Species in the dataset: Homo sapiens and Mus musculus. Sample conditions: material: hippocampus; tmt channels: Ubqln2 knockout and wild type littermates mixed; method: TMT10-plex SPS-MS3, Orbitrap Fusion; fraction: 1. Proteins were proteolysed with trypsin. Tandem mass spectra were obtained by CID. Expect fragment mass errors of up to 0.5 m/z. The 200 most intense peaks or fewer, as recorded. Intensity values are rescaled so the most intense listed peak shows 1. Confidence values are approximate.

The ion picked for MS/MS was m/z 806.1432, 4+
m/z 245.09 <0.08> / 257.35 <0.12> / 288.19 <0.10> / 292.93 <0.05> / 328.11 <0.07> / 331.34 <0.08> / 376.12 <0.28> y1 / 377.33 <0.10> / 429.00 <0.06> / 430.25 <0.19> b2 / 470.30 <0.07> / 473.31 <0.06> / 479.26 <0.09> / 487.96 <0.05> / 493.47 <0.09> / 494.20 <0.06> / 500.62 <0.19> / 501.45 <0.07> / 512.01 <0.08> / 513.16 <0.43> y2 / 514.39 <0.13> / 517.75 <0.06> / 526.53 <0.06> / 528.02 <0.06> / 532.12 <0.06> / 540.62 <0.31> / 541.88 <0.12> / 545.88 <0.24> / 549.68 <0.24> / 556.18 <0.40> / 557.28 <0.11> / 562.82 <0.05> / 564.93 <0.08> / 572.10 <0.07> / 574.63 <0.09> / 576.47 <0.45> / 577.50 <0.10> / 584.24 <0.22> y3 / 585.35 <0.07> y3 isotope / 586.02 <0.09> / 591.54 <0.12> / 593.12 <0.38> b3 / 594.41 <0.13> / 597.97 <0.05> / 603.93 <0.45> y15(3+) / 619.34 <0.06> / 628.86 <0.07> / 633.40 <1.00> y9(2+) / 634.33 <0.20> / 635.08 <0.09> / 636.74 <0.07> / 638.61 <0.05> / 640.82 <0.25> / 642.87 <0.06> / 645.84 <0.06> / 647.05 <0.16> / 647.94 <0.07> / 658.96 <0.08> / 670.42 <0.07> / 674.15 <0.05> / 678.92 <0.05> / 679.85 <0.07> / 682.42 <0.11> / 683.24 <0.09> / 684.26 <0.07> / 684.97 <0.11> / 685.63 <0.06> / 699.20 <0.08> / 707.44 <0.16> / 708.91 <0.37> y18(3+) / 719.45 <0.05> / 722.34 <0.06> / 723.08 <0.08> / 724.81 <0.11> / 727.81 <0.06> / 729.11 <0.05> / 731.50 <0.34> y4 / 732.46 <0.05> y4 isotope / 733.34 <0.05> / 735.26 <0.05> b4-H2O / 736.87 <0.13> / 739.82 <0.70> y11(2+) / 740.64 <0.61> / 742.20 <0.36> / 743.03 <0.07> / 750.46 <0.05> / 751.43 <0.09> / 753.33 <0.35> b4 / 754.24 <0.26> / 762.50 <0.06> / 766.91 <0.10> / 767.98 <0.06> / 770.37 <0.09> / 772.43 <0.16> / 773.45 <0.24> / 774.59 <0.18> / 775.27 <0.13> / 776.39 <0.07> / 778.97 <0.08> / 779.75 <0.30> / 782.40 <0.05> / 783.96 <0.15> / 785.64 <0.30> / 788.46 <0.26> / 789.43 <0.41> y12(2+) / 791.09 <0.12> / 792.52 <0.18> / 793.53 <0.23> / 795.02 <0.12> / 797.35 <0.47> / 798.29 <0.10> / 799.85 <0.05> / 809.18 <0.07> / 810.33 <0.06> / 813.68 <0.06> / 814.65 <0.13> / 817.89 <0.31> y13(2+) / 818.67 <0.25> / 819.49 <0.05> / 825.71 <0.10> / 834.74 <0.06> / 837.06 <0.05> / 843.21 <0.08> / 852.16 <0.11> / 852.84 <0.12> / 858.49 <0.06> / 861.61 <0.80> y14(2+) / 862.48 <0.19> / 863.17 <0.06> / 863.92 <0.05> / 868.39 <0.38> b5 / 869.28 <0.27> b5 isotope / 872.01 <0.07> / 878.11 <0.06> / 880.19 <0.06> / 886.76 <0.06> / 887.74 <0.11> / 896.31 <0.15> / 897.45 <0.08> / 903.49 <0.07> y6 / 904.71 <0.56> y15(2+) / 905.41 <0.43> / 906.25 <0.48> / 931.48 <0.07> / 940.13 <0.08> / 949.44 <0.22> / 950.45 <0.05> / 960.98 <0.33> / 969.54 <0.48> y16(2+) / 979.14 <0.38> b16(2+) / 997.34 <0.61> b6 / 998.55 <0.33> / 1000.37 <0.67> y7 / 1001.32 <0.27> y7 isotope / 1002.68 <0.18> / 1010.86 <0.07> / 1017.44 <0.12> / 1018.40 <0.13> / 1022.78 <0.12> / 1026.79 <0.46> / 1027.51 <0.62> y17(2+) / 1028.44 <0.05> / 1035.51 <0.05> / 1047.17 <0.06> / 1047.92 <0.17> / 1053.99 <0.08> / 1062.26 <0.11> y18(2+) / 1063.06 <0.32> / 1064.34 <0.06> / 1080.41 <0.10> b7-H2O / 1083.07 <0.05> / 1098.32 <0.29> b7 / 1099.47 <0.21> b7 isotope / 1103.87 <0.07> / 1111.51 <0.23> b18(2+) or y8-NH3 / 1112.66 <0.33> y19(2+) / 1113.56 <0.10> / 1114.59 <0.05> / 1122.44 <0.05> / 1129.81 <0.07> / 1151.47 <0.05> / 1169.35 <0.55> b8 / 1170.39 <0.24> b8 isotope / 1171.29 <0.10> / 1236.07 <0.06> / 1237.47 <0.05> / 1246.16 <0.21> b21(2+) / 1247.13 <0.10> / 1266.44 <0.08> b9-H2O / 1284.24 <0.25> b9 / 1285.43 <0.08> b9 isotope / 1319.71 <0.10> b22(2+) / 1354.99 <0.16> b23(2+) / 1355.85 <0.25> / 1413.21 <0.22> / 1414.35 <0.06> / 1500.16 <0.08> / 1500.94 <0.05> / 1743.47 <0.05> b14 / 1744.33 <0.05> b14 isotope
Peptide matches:
1) [TMT6plex]-TVYC[Carbamidomethyl]DETADESSGVNVHQPTAFAHK[TMT6plex] [0.99]
Modified residues: a TMT 6/10/11-plex tag on the N-terminus, carbamidomethylation on C4 and a TMT 6/10/11-plex tag on K25
Molecular formula: C133[13C]8H215N35[15N]2O47S
Calculated mass: 3220.5501 Da
Share of listed intensity explained: 41%
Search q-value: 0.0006
From protein: Autophagy-related protein 2 homolog B (Atg2b, Q80XK6)
Protein's organism: Mus musculus
Neutral mass: 3220.544 Da
Order not fixed by the main ion series: T1-V2, N15-V16, H17-Q18, T20-A21